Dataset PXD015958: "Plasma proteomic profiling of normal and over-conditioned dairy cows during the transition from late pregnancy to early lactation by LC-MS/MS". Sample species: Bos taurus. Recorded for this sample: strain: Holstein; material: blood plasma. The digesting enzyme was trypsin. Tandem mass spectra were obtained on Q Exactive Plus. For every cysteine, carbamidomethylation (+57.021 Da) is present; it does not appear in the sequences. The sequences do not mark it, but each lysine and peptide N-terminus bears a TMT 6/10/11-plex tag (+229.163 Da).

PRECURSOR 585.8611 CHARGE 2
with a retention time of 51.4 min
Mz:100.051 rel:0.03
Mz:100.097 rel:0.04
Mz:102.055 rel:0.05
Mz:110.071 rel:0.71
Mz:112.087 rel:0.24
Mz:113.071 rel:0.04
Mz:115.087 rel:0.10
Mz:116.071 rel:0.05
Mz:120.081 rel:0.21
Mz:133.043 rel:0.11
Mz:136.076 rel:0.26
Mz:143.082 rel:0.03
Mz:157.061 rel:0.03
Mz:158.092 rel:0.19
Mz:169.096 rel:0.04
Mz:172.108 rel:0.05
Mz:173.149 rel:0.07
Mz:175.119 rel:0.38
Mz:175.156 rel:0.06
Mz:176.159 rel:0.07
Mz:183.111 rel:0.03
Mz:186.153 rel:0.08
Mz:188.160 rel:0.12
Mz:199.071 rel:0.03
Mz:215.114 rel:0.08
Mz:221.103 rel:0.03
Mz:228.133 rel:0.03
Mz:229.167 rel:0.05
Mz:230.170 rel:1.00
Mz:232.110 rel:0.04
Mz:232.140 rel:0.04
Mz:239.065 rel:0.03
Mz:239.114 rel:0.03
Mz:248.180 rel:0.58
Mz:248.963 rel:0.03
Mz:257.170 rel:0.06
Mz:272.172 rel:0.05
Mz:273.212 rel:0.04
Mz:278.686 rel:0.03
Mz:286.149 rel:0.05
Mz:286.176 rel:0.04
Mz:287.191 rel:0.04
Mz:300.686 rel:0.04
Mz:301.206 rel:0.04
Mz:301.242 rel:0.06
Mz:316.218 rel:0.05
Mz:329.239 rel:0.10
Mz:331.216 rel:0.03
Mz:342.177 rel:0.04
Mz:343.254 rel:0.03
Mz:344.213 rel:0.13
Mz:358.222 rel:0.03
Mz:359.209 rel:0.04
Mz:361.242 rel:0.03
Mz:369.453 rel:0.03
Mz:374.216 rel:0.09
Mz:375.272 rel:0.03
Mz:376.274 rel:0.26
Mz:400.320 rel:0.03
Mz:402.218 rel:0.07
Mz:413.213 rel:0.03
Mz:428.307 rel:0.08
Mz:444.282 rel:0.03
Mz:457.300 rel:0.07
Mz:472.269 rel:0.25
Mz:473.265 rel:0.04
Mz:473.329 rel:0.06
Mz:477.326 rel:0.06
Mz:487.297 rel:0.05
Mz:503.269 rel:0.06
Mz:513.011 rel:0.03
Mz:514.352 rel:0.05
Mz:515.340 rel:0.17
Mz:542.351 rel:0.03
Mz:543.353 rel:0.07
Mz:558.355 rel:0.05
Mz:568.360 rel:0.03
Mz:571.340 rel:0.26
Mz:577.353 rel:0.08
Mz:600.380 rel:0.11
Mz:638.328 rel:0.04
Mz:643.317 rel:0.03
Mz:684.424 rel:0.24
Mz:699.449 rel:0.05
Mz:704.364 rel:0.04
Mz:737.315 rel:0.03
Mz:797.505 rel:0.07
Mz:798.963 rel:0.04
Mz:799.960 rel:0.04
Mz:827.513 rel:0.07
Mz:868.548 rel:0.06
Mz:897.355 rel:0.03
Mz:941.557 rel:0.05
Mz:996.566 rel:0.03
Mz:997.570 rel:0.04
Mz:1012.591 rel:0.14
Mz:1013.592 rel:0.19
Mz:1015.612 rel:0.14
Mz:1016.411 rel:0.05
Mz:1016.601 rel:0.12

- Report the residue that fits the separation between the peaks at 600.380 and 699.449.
  That is a gap of 99.069, so it matches valine (V) (residue mass 99.068).

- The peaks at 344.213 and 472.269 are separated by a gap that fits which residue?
  Observed 128.056, residue mass 128.059, matched to glutamine (Q).

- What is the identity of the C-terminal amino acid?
  Arginine, i.e. R.

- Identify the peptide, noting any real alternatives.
  NQVIIAAGR, probability 0.99

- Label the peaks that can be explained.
  230.170 → tag ion
175.119 → y1
571.340 → b3
472.269 → b2
684.424 → b4
112.087 → Imm-R-17
158.092 → y1-17
344.213 → b1
600.380 → y6
374.216 → y4
577.353 → prec-17^2
215.114 → y2-17
797.505 → b5
827.513 → y8
868.548 → b6
699.449 → y7
487.297 → y5
286.149 → y3-17
316.218 → a1
232.140 → y2
444.282 → a2

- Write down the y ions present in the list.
  y1, y2, y4, y5, y6, y7 and y8.

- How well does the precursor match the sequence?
  The deviation from the calculated m/z of 585.8614 is -0.6 ppm.

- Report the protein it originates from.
  Phosphatidylinositol-glycan-specific phospholipase D (GPLD1, P80109), residues 812 to 820.